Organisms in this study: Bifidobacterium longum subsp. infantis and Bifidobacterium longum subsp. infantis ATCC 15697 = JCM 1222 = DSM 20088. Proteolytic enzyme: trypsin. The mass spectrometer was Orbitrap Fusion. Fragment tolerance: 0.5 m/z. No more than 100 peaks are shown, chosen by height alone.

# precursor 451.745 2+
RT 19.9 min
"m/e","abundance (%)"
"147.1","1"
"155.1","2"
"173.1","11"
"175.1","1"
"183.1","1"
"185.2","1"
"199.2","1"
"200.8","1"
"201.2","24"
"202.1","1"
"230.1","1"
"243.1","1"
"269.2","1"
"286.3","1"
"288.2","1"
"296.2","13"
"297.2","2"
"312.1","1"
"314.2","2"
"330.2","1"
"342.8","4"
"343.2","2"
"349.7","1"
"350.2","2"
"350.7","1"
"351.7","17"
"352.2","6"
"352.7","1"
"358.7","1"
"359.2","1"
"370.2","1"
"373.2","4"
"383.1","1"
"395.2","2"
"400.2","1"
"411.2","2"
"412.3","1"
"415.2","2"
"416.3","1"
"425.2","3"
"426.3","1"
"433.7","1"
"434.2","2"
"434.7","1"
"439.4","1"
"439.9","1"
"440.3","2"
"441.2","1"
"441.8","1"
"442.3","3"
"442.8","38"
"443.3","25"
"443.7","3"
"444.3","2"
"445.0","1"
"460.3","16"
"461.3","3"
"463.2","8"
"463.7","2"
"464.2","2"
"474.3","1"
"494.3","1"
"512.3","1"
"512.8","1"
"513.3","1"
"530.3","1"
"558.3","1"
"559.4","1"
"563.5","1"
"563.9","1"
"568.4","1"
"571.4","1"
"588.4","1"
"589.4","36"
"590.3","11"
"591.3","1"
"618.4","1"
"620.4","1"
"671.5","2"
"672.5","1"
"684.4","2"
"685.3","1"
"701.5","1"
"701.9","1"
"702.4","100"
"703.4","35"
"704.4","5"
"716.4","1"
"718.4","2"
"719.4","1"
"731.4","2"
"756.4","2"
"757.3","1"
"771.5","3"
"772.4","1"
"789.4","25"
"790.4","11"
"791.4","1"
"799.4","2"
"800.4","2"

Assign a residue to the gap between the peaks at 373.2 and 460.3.
Measured gap 87.1 versus residue mass 87.0: a match to serine (S).

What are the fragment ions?
373.2 is y3 +PEK, 460.3 is y4 +S, 589.4 is y5 +E, 702.4 is y6 +I, 351.7 is y6^2+, 789.4 is y7 +S, 201.2 is b2 +LS, 756.4 is b7, 442.3 is y4-H2O, 684.4 is y6-H2O, 342.8 is y6-H2O^2+, 771.5 is y7-H2O, 296.2 is b3-H2O, 425.2 is b4-H2O, 173.1 is a2, 442.8 is precursor-H2O^2+, 426.3 is b4-H2O isotope, 461.3 is y4 isotope, 590.3 is y5 isotope, 685.3 is y6-H2O isotope, 703.4 is y6 isotope, 757.3 is b7 isotope, 772.4 is y7-H2O isotope, 790.4 is y7 isotope

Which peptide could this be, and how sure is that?
#1 LSIESPEK | 99%